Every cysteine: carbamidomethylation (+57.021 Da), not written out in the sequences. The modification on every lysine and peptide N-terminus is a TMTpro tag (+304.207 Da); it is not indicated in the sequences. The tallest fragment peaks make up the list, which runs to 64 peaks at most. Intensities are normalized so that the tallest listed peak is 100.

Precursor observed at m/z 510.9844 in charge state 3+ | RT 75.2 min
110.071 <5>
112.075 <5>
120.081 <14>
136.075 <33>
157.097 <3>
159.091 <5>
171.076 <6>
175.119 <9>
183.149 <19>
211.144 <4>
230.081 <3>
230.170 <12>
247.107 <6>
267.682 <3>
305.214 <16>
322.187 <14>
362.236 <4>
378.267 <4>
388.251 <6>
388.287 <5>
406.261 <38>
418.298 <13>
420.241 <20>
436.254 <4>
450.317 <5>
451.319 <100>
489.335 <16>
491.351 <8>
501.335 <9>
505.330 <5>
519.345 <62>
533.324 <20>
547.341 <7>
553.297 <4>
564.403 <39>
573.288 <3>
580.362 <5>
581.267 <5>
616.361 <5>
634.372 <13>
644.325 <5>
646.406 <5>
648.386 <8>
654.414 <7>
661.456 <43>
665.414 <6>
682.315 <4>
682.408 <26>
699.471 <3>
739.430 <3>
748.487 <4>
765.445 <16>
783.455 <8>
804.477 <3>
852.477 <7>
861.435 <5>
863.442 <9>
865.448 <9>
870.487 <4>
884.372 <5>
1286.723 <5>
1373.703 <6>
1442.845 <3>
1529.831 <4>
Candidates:
1) TIYTSPIK | high, 99%
Modified residues: only the fixed ones
Error: -0.0 ppm
Intensity explained: 59%
Bond coverage: 7 of 7
Measured neutral mass: 1529.931 Da
Explained peaks:
immonium Y: 136.075
internal-PI-CO: 183.149
internal-PI: 211.144
tag ion: 305.214
a(1): 378.267
b(1): 406.261
y(1): 451.319
a(2): 491.351
b(2)-H2O: 501.335
b(2): 519.345
y(2): 564.403
a(3): 654.414
y(3): 661.456
b(3): 682.408
y(4): 748.487
b(4)-H2O: 765.445
b(4): 783.455
b(5)-H2O: 852.477
b(5): 870.487

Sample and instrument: Sample from Mus musculus. Recorded for this sample: material: chondrocytes; extract: total protein (unenriched); fraction: 04. The digest was prepared with trypsin. Recorded on Orbitrap Fusion Lumos.